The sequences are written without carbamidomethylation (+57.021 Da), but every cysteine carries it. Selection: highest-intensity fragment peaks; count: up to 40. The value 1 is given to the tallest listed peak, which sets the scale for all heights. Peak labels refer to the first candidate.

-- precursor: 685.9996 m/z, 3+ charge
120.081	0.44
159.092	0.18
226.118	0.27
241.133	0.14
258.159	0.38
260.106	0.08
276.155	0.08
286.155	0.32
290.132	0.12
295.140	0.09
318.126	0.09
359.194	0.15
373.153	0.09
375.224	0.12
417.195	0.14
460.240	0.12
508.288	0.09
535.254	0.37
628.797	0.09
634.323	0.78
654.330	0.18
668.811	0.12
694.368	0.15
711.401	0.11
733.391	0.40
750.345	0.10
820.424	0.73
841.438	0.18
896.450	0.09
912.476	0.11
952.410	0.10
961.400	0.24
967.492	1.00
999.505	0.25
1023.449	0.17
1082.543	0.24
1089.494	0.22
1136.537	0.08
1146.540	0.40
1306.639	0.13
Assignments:
y8+: 967.492
y5+: 634.323
y7+: 820.424
F immonium: 120.081
y6+: 733.391
a2+: 258.159
y4+: 535.254
b2+: 286.155
b8+: 961.400
b9+: 1089.494
W immonium: 159.092
b3+: 417.195
y12+: 1306.639
y3+: 375.224
internal MW-CO: 290.132
b5+: 750.345
internal MW: 318.126
y2+: 276.155
internal VC: 260.106
Proposed peptide: WVMWFGD[Dehydrated]GKFSVVCVEK
Probability: 0.45
Runners-up: anything else (0.55)
Neutral mass: 2054.977 Da

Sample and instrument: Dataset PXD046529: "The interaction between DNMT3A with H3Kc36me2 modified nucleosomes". Source organism: Homo sapiens. Conditions of this sample: material: recombinant DNMT3A1 (1-427) in complex with H3Kc36me2 nucleosomes; treatment: EDC/sulfo-NHS cross-linking; extract: gel bands above DNMT3A1 1-427, tryptic digest. Digestion of the proteins employed trypsin. The mass spectrometer was Orbitrap Fusion Lumos.